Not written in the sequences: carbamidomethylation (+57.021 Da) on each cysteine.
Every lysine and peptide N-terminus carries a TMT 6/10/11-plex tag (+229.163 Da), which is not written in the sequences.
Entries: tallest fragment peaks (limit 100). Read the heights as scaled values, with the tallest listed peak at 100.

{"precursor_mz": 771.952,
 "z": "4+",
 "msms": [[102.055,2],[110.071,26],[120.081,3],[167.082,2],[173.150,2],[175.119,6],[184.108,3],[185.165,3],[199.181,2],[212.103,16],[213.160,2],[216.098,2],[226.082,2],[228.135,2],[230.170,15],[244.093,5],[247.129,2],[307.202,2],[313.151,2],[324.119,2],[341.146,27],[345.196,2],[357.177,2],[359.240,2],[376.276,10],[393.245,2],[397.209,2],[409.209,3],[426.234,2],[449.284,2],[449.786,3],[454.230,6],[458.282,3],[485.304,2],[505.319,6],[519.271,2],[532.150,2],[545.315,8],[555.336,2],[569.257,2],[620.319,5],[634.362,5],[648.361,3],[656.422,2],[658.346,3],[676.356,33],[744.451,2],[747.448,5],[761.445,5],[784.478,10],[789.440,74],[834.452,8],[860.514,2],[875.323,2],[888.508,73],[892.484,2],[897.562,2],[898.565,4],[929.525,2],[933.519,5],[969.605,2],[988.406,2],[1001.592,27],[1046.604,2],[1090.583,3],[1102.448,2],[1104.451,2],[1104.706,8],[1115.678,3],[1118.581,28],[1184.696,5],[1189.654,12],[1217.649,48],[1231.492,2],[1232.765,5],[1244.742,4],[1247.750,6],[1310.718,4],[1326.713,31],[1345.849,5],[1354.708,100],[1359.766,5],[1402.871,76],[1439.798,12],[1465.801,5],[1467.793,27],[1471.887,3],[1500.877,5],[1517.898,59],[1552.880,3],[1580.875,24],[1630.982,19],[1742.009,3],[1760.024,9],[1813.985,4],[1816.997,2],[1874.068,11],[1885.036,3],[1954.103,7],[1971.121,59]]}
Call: DLSMIVLLPNEIDGLQKLEEK (near certain, 99%)
Intensity explained: 57%
Residues whose order the peaks leave open: none
Fragment matches: 376.276: y1 | 505.319: y2 | 634.362: y3 | 747.448: y4 | 1104.706: y5 | 1232.765: y6 | 1345.849: y7 | 449.284: y7+++ | 1402.871: y8 | 1517.898: y9 | 1630.982: y10 | 1760.024: y11 | 1874.068: y12 | 1971.121: y13 | 345.196: b1 | 458.282: b2 | 545.315: b3 | 676.356: b4 | 789.440: b5 | 888.508: b6 | 1001.592: b7 | 1500.877: y9-NH3 | 1742.009: y11-H2O | 1954.103: y13-NH3 | 658.346: b4-H2O | 648.361: a4 | 761.445: a5 | 860.514: a6 | 184.108: internal PN-CO | 185.165: internal IV-CO | 212.103: internal PN | 213.160: internal IV | 216.098: internal NE-CO | 226.082: internal NE-H2O | 244.093: internal NE | 341.146: internal PNE | 357.177: internal NEI | 454.230: internal LPNE | 569.257: internal PNEID | 102.055: Imm-E | 230.170: whole tag

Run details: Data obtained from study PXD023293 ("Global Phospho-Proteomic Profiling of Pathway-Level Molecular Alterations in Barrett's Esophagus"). Source organism: Homo sapiens. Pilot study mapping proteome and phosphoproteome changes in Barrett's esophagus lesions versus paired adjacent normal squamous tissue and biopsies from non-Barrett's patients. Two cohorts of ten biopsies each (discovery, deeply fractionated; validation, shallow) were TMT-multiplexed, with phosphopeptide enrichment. Experimental condition: material: esophageal biopsy; multiplexed: Barrett's esophagus, paired adjacent normal and non-Barrett's control biopsies. Enzymatic digestion was performed using trypsin. Data were collected on Q Exactive HF-X. These are deconvoluted peaks, so an ion of higher charge, the precursor included, can appear at its 1+ m/z.